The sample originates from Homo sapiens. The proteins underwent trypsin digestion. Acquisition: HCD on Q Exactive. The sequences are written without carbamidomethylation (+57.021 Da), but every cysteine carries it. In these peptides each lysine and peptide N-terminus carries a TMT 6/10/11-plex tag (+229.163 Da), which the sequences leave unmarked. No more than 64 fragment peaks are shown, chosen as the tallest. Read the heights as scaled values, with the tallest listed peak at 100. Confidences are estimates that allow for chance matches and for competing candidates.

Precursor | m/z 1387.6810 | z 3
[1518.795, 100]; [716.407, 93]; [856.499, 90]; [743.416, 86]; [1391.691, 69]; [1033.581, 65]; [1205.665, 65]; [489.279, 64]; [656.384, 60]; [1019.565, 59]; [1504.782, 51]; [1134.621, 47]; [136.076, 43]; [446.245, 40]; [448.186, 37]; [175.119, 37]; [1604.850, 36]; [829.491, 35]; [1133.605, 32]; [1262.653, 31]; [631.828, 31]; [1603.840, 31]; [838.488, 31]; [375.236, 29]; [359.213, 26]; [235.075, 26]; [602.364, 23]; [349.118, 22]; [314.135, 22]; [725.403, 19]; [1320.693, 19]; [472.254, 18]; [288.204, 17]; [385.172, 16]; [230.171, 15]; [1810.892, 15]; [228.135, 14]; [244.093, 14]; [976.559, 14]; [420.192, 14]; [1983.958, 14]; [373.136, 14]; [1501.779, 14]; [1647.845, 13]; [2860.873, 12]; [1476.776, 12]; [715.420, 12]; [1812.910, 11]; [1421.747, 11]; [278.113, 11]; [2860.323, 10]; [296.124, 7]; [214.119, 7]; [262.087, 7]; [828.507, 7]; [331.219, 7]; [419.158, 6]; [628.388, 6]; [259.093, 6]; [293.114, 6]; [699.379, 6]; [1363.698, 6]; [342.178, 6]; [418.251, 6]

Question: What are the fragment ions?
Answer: 136.076 (immonium Y), 175.119 (y1+), 214.119 (int. NV), 228.135 (int. VQ), 230.171 (tag ion), 235.075 (int. SM(+15.99)), 244.093 (int. NE), 259.093 (int. EE), 262.087 (int. M(+15.99)N), 278.113 (int. YN), 288.204 (y2+), 293.114 (int. YE), 296.124 (int. PTD-H2O), 314.135 (int. PTD), 331.219 (a1+), 342.178 (int. NVQ), 349.118 (int. SM(+15.99)N), 359.213 (b1+), 373.136 (int. NEE), 375.236 (y3+), 385.172 (int. PTDA), 418.251 (a2+), 446.245 (b2+), 448.186 (int. VSM(+15.99)N), 472.254 (y4-NH3+), 489.279 (y4+), 602.364 (y5+), 628.388 (a4+), 656.384 (b4+), 699.379 (y6-NH3+), 715.420 (a5+), 716.407 (y6+), 725.403 (b5-H2O+), 743.416 (b5+), 828.507 (a6+), 829.491 (y7+), 838.488 (b6-H2O+), 856.499 (b6+), 976.559 (y8+), 1019.565 (b7+), 1033.581 (y9+), 1133.605 (b8+), 1134.621 (y10+), 1205.665 (y11+), 1262.653 (b9+), 1320.693 (y12+), 1363.698 (a10+), 1391.691 (b10+), 1421.747 (y13+), 1476.776 (a11+), 1501.779 (y14-NH3+), 1504.782 (b11+), 1518.795 (y14+), 1603.840 (b12+), 1604.850 (b12+ 13C), 1647.845 (y15+), 1810.892 (y16+)

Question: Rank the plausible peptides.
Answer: ESPLSLYNEELVSM(+15.99)NVQGDYEPTDATGFININSLR [very high, 99%]

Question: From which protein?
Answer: Argininosuccinate synthase (ASS1, P00966), residues 364 to 398.

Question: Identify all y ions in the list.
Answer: y1, y2, y3, y4, y5, y6, y7, y8, y9, y10, y11, y12, y13, y14, y15 and y16.